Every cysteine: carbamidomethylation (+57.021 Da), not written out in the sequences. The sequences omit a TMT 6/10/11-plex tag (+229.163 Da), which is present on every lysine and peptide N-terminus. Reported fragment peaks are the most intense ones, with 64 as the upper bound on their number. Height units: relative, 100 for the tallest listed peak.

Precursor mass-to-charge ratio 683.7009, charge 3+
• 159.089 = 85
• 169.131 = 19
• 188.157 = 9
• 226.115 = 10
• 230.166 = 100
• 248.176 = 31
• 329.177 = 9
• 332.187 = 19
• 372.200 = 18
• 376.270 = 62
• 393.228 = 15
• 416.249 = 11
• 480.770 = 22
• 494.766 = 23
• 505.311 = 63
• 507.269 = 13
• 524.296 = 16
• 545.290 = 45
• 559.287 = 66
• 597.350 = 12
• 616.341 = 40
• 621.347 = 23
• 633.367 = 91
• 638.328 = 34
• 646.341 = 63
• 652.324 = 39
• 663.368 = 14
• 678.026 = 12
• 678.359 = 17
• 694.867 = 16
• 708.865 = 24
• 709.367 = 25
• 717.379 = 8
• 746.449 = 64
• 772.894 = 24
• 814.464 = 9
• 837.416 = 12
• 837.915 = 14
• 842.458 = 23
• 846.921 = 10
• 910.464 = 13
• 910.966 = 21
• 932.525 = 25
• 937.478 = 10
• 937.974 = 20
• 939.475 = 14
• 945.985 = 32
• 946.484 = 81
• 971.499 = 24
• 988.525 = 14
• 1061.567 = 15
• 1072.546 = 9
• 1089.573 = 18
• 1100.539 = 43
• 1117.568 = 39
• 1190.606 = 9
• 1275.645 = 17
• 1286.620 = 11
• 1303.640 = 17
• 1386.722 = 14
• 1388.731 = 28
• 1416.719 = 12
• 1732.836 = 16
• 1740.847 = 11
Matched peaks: 376.270 (y1) | 505.311 (y2) | 633.367 (y3) | 746.449 (y4) | 932.525 (y5) | 1061.567 (y6) | 1190.606 (y7) | 1386.722 (y9) | 393.228 (b1) | 507.269 (b2) | 663.368 (b3) | 332.187 (b3(2+)) | 988.525 (b6) | 494.766 (b6(2+)) | 1117.568 (b7) | 559.287 (b7(2+)) | 1303.640 (b8) | 652.324 (b8(2+)) | 1416.719 (b9) | 708.865 (b9(2+)) | 772.894 (b10(2+)) | 837.416 (b11(2+)) | 616.341 (y3-17) | 646.341 (b3-17) | 372.200 (b4-17(2+)) | 842.458 (b5-17) | 971.499 (b6-17) | 1100.539 (b7-17) | 1286.620 (b8-17) | 1089.573 (a7) | 1275.645 (a8) | 1388.731 (a9) | 678.026 (prec-17(3+)) | 159.089 (immonium W) | 230.166 (cleaved tag) | 678.359 (prec-17(3+)+i) | 709.367 (b9(2+)+i) | 837.915 (b11(2+)+i)
Candidates:
#1 YNRPVEEWLQEK, 0.99
Formula: C88[13C]8H147N21[15N]2O26; Explained intensity: 70%; Bond coverage: 10 of 11; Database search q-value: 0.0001; Protein's organism: Mus musculus; Stretches of unproven order: P4-V5

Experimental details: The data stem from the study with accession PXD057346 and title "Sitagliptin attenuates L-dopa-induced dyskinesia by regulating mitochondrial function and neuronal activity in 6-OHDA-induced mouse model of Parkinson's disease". Sample species: Mus musculus. The protease here was trypsin. The measurements used Orbitrap Exploris 240 as the mass spectrometer and HCD for fragmentation.